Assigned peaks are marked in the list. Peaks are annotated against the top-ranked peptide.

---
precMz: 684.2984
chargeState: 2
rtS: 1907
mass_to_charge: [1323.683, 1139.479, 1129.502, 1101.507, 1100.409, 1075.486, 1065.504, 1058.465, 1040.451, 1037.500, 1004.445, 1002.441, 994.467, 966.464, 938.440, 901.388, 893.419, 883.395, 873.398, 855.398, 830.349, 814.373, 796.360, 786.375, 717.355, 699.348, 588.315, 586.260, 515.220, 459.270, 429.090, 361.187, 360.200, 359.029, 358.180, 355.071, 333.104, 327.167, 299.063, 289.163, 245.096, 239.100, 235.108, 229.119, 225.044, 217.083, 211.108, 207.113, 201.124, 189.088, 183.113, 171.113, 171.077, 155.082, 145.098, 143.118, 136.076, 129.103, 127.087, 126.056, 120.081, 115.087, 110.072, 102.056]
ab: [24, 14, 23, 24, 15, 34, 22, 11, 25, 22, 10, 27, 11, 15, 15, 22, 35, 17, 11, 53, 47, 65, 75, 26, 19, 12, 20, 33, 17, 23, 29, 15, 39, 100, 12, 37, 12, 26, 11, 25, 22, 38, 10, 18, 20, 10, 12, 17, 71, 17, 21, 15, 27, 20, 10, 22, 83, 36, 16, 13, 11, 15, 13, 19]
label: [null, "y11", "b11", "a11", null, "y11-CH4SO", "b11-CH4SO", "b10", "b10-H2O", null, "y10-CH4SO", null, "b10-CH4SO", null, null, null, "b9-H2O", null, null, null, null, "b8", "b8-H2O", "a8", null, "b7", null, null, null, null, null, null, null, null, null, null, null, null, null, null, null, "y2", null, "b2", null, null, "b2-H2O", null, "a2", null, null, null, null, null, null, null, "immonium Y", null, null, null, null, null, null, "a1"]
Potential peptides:
- EVAGGREDPM[Oxidation]AYG - 90%
Modified residues: oxidation on M10
Molecular formula: C56H86N16O22S
Calculated mass: 1366.5823 Da
Mass error: -0.1 ppm
Intensity explained: 38%
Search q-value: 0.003
Organism: Homo sapiens
Order not shown by the fragments: E1-V2, A3-E7, P9-M10, Y12-G13

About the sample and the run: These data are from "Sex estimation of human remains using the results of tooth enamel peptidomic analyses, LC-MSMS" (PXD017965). Sample source (organism): Homo sapiens. Recorded for this sample: material: tooth enamel (archaeological remains). Digestion protocol: none (no protease). Acquisition instrument: Q Exactive.